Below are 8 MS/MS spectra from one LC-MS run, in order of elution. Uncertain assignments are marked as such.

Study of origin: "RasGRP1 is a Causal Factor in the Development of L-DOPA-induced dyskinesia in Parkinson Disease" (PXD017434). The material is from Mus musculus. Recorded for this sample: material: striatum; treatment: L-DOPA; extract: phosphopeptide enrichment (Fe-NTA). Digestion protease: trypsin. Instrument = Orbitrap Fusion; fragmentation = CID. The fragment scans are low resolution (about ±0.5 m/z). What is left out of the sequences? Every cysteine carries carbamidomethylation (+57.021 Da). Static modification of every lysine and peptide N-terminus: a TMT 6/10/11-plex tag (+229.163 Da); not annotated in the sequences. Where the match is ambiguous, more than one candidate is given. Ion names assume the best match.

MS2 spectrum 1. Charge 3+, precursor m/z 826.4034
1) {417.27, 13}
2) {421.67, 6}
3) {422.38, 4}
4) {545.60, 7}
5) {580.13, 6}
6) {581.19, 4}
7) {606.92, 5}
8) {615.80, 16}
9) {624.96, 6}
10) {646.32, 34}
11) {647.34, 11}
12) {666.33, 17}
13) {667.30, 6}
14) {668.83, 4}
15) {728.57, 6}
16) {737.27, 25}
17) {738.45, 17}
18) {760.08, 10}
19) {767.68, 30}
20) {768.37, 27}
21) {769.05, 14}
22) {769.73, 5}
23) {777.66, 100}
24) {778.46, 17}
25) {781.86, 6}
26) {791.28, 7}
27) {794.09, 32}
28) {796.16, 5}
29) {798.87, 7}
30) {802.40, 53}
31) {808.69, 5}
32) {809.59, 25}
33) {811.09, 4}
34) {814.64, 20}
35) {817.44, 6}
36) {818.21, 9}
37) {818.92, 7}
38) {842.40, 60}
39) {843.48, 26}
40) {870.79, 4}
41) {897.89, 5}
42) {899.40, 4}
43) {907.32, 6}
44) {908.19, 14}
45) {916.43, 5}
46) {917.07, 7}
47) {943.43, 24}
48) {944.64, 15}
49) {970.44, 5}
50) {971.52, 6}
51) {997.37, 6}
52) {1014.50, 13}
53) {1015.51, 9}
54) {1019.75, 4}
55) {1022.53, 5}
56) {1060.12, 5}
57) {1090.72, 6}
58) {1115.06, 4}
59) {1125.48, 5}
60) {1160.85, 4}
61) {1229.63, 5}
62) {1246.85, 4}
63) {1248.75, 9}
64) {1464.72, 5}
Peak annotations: 417.27: y4, 646.32: y6 +TQ, 842.40: y8 +PV, 421.67: y8++, 943.43: y9 +T, 1014.50: y10 +A, 1229.63: y12 +SQ, 615.80: y12++, 666.33: b4, 737.27: b5 +A, 767.68: b13++, 916.43: b16++ +TPV, 809.59: b14-H2O++, 818.21: b14++ or b15-H3PO4++, 794.09: parent-H3PO4+++, 647.34: y6 M+1, 667.30: b4 M+1, 843.48: y8 M+1, 1015.51: y10 M+1
Call: S[Phospho]PTAAPQQSASQATPVTQGQGR
Probability correct: 0.75
Runners-up: SPT[Phospho]AAPQQSASQATPVTQGQGR (0.15)
The site of the modification is ambiguous.
Source protein: Synapsin-1 (Syn1, O88935)

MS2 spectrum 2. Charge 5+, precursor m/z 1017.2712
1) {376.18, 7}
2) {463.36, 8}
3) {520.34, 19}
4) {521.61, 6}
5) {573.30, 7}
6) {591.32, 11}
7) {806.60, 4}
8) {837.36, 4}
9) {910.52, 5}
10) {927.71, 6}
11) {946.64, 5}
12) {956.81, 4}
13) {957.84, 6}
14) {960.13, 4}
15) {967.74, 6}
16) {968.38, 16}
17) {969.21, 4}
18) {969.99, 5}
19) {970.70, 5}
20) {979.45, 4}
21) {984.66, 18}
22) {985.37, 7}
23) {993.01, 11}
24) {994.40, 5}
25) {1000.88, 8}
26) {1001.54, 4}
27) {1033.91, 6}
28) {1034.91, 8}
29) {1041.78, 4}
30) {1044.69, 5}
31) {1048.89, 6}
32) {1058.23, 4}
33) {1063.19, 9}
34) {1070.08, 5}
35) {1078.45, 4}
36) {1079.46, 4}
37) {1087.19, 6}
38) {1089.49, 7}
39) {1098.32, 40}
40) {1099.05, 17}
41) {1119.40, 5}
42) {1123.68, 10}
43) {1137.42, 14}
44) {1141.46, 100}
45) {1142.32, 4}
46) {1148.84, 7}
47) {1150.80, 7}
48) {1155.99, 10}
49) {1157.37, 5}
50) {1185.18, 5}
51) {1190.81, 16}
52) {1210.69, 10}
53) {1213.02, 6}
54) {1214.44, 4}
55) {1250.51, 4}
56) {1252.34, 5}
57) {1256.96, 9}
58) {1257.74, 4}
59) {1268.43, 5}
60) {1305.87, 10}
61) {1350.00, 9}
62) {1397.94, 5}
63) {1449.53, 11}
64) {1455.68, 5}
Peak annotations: 376.18: y1 +K, 463.36: y2 +S, 520.34: y3 +G, 591.32: y4 +A, 806.60: y6 +SQ, 1089.49: b7, 969.99: b14++, 1098.32: b16++ +QQ, 1210.69: b18++ +PQ, 1350.00: b20++ +T[Phospho]P, 1190.81: b26+++, 1305.87: b29+++ +SEE, 573.30: y4-H2O, 1252.34: b19-H3PO4++
Call: MQVDQEEPHTEEQQQQPQT[Phospho]PAENKAESEEMETSQAGSK at M+1
Probability correct: 0.45
Runners-up: MQVDQEEPHTEEQQQQPQTPAENKAESEEMET[Phospho]SQAGSK at M+1 (0.20); MQVDQEEPHTEEQQQQPQTPAENKAESEEMETS[Phospho]QAGSK at M+1 (0.15); MQVDQEEPHTEEQQQQPQTPAENKAES[Phospho]EEMETSQAGSK at M+1 (0.10); something unlisted (0.10)
The site of the modification is ambiguous.
Source protein: Heat shock 70 kDa protein 4 (Hspa4, Q61316)

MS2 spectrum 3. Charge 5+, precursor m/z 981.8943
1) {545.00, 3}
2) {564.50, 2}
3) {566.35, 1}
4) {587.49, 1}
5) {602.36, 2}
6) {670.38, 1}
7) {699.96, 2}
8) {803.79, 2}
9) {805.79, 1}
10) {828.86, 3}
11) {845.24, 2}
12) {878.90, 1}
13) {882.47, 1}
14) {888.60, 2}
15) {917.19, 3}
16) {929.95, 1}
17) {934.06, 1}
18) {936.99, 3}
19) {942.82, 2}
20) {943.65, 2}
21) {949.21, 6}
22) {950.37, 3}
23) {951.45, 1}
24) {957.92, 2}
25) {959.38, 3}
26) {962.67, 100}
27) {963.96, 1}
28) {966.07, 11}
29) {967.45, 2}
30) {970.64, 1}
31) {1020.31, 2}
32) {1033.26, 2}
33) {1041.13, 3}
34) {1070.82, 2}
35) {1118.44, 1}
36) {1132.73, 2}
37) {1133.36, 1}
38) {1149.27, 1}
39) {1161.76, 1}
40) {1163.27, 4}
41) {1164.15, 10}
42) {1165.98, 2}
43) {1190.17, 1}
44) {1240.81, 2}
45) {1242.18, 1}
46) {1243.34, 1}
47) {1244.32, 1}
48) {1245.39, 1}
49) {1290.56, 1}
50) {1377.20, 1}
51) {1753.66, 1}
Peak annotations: 943.65: y6
Call: RTSSIADEGTYTLDSILRQLNSFHS[Phospho]VMCQHGM[Oxidation]DPELIK at M+1
Probability correct: 0.10
Runners-up: RTSSIADEGTYTLDSILRQLNS[Phospho]FHSVMCQHGM[Oxidation]DPELIK at M+1 (0.10); RTSSIADEGTYTLDS[Phospho]ILRQLNSFHSVMCQHGM[Oxidation]DPELIK at M+1 (0.05); RTSSIADEGT[Phospho]YTLDSILRQLNSFHSVM[Oxidation]CQHGMDPELIK at M+1 (0.05); something unlisted (0.70)
The site of the modification is ambiguous.

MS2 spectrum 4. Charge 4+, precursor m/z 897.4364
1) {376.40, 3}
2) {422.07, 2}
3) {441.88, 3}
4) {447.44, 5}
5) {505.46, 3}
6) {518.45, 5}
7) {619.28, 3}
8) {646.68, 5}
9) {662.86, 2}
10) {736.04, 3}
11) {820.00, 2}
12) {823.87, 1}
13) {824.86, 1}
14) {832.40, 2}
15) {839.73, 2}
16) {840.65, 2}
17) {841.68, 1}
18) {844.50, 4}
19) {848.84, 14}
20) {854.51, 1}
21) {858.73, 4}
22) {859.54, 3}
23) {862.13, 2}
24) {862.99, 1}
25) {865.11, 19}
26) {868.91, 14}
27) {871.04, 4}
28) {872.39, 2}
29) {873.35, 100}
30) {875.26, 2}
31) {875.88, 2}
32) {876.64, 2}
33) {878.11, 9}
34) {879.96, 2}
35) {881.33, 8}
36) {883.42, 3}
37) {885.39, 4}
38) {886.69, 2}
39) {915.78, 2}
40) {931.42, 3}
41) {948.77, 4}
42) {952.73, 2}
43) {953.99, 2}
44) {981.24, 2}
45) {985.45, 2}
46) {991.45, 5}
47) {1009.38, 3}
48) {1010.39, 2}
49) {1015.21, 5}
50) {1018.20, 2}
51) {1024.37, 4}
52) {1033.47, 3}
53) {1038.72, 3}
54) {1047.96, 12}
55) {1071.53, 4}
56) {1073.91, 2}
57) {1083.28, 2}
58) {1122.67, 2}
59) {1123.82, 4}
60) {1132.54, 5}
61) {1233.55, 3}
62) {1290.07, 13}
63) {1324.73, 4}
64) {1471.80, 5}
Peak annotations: 376.40: y1 +K, 447.44: y2 +A, 518.45: y3 +A, 646.68: y4 +Q, 505.46: y7++ +S[Phospho]PV, 1324.73: y10 +SDI, 441.88: b6++, 1290.07: b22++, 1033.47: b18-H3PO4++, 873.35: parent-H3PO4++++
Call: ARPSQLPEQSS[Phospho]SAQQN[Deamidated]GSVSDIS[Phospho]PVQAAK
Probability correct: 0.75
Runners-up: something unlisted (0.25)

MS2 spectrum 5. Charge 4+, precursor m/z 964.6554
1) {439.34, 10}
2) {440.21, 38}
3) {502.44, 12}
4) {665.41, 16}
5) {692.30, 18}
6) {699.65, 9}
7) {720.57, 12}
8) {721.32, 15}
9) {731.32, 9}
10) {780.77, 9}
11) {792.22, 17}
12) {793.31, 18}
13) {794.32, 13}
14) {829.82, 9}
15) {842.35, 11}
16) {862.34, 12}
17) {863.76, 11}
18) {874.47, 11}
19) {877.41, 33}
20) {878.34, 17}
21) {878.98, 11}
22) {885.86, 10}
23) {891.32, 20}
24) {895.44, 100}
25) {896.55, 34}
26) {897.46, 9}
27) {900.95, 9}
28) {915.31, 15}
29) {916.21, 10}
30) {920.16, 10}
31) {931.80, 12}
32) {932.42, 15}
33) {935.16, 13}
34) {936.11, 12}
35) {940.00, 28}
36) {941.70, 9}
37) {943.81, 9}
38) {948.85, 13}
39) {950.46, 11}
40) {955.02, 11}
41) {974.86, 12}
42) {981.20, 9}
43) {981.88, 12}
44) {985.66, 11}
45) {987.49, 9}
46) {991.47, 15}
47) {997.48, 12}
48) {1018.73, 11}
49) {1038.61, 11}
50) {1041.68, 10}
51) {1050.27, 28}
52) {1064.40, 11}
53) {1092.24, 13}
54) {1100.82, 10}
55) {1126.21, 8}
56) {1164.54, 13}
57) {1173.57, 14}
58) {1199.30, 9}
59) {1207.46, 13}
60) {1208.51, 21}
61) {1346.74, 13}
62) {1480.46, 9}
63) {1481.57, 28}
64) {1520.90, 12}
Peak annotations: 440.21: y4, 792.22: y8, 877.41: y19++, 935.16: y20++ +D, 985.66: y21++ +T, 1050.27: y22++ +E, 1480.46: y30++, 502.44: b3 +NSA, 665.41: b4 +Y, 895.44: b6 +TE, 1164.54: b9 +PGD, 862.34: y10-H3PO4, 940.00: parent-H3PO4++++, 896.55: b6 M+1
Call: NSAYTEPGDSCVDMETDPSEGPGPGDPAGGGT[Phospho]PPAR at M+1
Probability correct: 0.90
Modifications: phosphorylation on T32
Bond coverage: 10 of 35
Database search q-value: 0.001
Source protein: Voltage-dependent L-type calcium channel subunit beta-1 (Cacnb1, Q8R3Z5)
Residues the ladder does not order: N1-A3, T5-E6, P7-D9, S10-M14, P18-A28, G29-T32, P33-R36

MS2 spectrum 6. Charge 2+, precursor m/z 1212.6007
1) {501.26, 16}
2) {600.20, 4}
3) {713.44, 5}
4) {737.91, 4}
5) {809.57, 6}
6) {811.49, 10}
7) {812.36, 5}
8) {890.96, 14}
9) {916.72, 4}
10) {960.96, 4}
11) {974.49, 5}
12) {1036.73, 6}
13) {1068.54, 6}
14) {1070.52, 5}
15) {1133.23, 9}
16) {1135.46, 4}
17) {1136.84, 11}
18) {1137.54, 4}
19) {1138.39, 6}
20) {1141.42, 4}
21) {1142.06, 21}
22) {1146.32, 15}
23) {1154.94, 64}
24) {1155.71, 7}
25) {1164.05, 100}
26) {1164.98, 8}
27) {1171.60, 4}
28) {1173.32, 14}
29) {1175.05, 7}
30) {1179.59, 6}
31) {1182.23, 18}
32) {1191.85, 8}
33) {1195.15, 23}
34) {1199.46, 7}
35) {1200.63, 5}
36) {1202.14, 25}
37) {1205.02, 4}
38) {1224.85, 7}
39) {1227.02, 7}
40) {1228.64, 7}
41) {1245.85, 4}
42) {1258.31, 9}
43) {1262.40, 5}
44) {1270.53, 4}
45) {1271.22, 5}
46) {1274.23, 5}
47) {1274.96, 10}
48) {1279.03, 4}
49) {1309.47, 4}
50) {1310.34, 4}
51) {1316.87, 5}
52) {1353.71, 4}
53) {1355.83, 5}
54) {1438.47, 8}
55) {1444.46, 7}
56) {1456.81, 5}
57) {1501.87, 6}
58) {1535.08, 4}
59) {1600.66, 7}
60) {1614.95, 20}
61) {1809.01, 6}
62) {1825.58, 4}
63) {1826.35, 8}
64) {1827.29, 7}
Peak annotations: 809.57: y6, 1224.85: y10, 1353.71: y11 +E, 811.49: b5, 1809.01: y15-NH3, 501.26: b3-H3PO4, 713.44: b5-H3PO4, 1164.05: parent-H3PO4++, 812.36: b5 M+1
Call: TTS[Phospho]PDLFESQSLTSASSK
Probability correct: 0.65
Runners-up: TT[Phospho]SPDLFESQSLTSASSK (0.10); something unlisted (0.25)
The site of the modification is ambiguous.

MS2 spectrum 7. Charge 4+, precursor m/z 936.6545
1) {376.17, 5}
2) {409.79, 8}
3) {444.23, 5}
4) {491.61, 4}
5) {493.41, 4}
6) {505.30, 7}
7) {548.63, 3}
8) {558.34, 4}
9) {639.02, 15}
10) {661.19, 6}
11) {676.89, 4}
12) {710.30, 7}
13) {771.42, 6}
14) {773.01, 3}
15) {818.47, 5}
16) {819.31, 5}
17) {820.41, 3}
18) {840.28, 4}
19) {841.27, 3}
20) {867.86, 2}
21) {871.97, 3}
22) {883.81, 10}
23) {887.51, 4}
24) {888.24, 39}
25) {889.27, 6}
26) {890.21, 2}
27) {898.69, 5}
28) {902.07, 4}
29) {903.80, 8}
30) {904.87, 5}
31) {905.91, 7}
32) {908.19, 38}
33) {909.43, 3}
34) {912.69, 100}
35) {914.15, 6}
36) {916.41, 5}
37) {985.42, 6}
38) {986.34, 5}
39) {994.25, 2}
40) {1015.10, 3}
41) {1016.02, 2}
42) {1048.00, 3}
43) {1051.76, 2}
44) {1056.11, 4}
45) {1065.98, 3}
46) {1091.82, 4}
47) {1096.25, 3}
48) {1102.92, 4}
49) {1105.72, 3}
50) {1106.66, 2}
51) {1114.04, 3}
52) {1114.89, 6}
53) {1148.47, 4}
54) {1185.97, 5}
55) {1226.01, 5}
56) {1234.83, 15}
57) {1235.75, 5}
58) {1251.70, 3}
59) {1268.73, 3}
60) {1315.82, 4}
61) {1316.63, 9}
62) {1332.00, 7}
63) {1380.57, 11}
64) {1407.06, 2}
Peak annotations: 376.17: y1 +K, 505.30: y2 +E, 818.47: y5 +PTD, 639.02: y8++ +YQS[Phospho], 888.24: y12++, 771.42: b5, 1234.83: b20++, 1380.57: b22++ +YQ, 887.51: y6-H3PO4, 1015.10: y16-H3PO4++, 908.19: b15-H3PO4++
Call: TLEVVS[Phospho]PSQS[Phospho]VTGS[Phospho]AGHTPYYQS[Phospho]PTDEK
Probability correct: 0.40
Runners-up: TLEVVS[Phospho]PSQS[Phospho]VT[Phospho]GSAGHTPYYQS[Phospho]PTDEK (0.20); TLEVVS[Phospho]PSQSVT[Phospho]GS[Phospho]AGHTPYYQS[Phospho]PTDEK (0.10); TLEVVSPS[Phospho]QS[Phospho]VTGS[Phospho]AGHTPYYQS[Phospho]PTDEK (0.10); something unlisted (0.20)
The site of the modification is ambiguous.

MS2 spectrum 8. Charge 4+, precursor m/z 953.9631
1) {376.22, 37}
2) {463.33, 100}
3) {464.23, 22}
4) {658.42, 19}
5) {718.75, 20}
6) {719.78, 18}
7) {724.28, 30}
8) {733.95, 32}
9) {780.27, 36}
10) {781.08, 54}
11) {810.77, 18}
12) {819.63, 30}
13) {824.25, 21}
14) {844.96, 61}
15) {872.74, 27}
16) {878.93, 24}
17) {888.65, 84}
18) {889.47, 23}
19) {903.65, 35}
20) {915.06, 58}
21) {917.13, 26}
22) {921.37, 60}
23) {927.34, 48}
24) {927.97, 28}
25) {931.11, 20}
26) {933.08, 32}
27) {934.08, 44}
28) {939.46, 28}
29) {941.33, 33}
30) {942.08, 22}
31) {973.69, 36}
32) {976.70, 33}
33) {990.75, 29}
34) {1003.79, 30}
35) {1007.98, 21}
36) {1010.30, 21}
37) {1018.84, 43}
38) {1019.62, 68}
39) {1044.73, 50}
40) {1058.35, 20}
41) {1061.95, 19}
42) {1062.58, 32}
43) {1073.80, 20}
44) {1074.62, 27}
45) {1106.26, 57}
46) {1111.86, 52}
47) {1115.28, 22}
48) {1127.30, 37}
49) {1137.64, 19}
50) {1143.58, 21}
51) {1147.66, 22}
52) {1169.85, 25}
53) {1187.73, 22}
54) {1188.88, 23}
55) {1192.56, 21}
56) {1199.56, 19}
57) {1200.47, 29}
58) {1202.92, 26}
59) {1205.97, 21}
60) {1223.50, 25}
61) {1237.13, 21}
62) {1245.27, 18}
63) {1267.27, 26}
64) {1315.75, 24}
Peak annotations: 376.22: y1 +K, 463.33: y2 +S, 990.75: y17++, 1018.84: y18++ +G, 1062.58: y19++ +S, 1127.30: y20++ +E, 1200.47: b8, 1315.75: b9 +D, 1058.35: b17++, 1223.50: b20++ +IFA, 1267.27: b21++ +S, 464.23: y2 M+1
Call: TTTS[Phospho]EELEDMLESGNPAIFASGIIMDSSISK at M+1
Probability correct: 0.30
Runners-up: TTT[Phospho]SEELEDMLESGNPAIFASGIIMDSSISK at M+1 (0.15); TT[Phospho]TSEELEDMLESGNPAIFASGIIMDSSISK at M+1 (0.15); TTTSEELEDMLESGNPAIFASGIIMDS[Phospho]SISK at M+1 (0.10); something unlisted (0.30)
The site of the modification is ambiguous.